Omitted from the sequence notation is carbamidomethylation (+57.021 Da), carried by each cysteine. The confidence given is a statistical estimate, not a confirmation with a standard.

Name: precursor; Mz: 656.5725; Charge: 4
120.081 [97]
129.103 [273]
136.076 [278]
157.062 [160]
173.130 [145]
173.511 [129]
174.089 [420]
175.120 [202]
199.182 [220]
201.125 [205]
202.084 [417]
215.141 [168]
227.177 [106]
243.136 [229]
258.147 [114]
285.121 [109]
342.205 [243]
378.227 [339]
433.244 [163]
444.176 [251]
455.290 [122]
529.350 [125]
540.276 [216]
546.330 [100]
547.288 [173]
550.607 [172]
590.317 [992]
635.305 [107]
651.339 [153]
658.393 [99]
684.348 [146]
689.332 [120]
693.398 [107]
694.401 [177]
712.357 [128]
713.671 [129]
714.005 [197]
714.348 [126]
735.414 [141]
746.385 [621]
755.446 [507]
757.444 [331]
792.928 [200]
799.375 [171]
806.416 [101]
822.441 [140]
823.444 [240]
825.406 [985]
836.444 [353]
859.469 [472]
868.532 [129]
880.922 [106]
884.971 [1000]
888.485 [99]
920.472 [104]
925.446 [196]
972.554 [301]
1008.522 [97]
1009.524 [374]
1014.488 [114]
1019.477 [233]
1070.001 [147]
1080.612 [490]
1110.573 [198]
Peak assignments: Imm-Y = 136.076, y1 = 175.120, y5 = 547.288, y14+++ = 550.607, y6 = 684.348, y12++ = 712.357, y19+++ = 713.671, y19+++ iso1 = 714.005, y14++ = 825.406, y15-H2O++ = 880.922, y16++ = 925.446, y18++ = 1019.477, y19++ = 1070.001
Sequence: GGISAVTGMAEPEYGKDYIHSVADR [90%]
Modifications: none | Elemental formula: C113H175N31O39S | Calculated mass: 2622.2384 Da | Precursor mass error: +8.6 ppm | Share of listed intensity explained: 20% | Backbone bonds with an ion: 8 of 24 | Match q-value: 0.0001 | From protein: Ceramide-binding protein SVF1 (SVF1, Q05515) | Protein positions: 7-31 | Species: Saccharomyces cerevisiae | Residues the ladder does not order: G1-V6, G8-M9, A10-E11, P12-E13, Y14-I19, S21-D24

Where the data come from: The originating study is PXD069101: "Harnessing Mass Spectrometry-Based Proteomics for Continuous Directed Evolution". Origin (species): Saccharomyces cerevisiae. Recorded for this sample: method: nano C18 LC, Orbitrap Fusion DDA, label-free. The sample was digested using trypsin. Acquired with HCD fragmentation.